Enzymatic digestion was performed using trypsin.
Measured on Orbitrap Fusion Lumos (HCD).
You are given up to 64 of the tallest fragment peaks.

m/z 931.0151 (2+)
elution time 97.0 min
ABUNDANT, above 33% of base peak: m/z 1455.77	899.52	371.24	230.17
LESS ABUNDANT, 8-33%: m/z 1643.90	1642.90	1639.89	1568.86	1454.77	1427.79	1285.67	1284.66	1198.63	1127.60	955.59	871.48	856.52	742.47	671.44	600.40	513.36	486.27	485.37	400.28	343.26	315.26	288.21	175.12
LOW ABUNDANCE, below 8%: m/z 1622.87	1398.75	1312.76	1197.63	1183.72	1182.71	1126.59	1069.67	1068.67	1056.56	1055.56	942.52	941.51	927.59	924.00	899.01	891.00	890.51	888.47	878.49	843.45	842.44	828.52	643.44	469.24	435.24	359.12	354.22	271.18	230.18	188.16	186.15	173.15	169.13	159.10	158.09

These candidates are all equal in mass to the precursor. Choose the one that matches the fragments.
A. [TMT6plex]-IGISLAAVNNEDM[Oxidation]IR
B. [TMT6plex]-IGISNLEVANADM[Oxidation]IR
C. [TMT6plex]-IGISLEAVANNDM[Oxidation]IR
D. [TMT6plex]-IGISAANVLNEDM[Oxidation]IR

Answer: D
Count the b and y ions that match: 9 for A, 7 for B, 7 for C and 13 for D.

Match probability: 99%
Peak assignments:
* 230.17 = intact tag
* 371.24 = y3-CH4SO+
* 400.28 = b2+
* 856.52 = b7+
* 315.26 = a1+
* 175.12 = y1+
* 343.26 = b1+
* 955.59 = b8+
* 513.36 = b3+
* 742.47 = b6+
* 600.40 = b4+
* 485.37 = a3+
* 671.44 = b5+
* 1284.66 = y12-CH4SO+
* 486.27 = y4-CH4SO+
* 1454.77 = y14-CH4SO+
* 288.21 = y2+
* 1069.67 = b9+ M+1
* 1068.67 = b9+
* 158.09 = y1-NH3+
* 1126.59 = y10-CH4SO+
* 271.18 = y2-NH3+
* 435.24 = y3+
* 1197.63 = y11-CH4SO+
* 1183.72 = b10+ M+1
* 1056.56 = y9-CH4SO+ M+1
* 1055.56 = y9-CH4SO+
* 843.45 = y7-CH4SO+ M+1
* 842.44 = y7-CH4SO+
* 899.01 = parent-CH4SO++
* 643.44 = a5+
* 927.59 = a8+
* 942.52 = y8-CH4SO+ M+1
* 1182.71 = b10+
* 828.52 = a7+
* 941.51 = y8-CH4SO+
* 359.12 = int(NED)